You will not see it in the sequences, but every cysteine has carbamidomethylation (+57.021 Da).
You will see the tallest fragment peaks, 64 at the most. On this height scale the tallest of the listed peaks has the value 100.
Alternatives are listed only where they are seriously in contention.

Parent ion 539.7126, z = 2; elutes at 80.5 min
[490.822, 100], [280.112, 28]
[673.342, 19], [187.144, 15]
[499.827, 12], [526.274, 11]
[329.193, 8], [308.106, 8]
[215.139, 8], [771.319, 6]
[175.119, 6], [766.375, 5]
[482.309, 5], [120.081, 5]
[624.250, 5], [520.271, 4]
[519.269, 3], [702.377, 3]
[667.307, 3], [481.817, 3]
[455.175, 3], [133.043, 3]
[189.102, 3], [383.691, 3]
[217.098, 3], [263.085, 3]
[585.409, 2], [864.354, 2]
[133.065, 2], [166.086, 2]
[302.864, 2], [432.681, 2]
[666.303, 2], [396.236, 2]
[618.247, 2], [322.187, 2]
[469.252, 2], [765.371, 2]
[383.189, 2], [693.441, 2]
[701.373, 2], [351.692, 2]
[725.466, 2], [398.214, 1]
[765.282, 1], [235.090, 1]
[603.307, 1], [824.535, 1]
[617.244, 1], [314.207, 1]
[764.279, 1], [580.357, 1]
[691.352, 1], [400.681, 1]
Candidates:
- CFFGAS[Phospho]PGR - 99%
Formula: C44H64N13O15PS
Calculated monoisotopic mass: 1077.4103 Da
Bonds covered: 4 of 8
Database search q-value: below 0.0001
Species: Homo sapiens
Observed mass: 1077.411 Da
Labelled peaks:
immonium F 120.081
a1 133.043
y1 175.119
a2 280.112
b2 308.106
y3 329.193
y4-98 398.214
b3 455.175
y5-98 469.252
y6-98 526.274
y6 624.250
y7-98 673.342
y7 771.319

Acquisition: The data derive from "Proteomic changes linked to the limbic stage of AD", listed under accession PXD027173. The sample derives from Homo sapiens. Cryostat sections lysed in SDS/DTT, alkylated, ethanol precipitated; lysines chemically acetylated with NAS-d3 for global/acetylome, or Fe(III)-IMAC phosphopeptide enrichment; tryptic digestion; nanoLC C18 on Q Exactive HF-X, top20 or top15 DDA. Sample conditions: material: brain tissue, entorhinal cortex; clinical group: Alzheimer's disease (Braak stage III-IV); extract: Fe(III)-IMAC phosphopeptide enrichment. Protease used: trypsin. The experiment used HCD for fragmentation.